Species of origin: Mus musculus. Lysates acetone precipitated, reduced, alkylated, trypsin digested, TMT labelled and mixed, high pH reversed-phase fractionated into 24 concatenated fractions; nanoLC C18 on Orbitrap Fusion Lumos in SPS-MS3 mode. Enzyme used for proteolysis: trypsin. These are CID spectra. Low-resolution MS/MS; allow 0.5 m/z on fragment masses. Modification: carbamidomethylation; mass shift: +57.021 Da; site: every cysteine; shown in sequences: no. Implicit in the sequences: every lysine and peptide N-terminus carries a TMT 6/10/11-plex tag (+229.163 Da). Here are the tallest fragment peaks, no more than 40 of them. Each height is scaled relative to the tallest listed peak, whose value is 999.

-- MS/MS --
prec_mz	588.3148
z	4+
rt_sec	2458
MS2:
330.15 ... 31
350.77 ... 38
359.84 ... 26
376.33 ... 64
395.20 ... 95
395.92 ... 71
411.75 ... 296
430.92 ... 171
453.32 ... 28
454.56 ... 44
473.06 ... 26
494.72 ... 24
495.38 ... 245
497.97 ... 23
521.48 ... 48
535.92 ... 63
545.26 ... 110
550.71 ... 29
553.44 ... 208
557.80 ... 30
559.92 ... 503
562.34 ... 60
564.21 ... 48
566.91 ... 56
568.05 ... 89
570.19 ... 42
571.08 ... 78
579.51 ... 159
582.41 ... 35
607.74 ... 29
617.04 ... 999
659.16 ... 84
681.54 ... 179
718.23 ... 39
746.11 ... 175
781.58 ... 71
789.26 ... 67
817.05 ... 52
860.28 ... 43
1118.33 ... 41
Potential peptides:
  DSQSAAAEEPETDGKK: 99%
Mods: only the fixed ones | Formula: C90[13C]12H167N22[15N]3O37 | Backbone bonds with an ion: 8 of 15 | Protein match: Protein PRRC2A (Prrc2a, Q7TSC1) | Position in protein: 360-375 | Species: Mus musculus
Peak annotations: 617.04 = y7++, 559.92 = b9++, 495.38 = b8++, 681.54 = y8++, 746.11 = y9++, 430.92 = b7++, 545.26 = y11+++, 395.20 = b6++, 395.92 = y3++, 781.58 = y10++, 789.26 = b6+, 376.33 = y1+, 817.05 = y11++, 860.28 = b7+, 1118.33 = b9+, 718.23 = b5+, 550.71 = b9-H2O++, 453.32 = y4++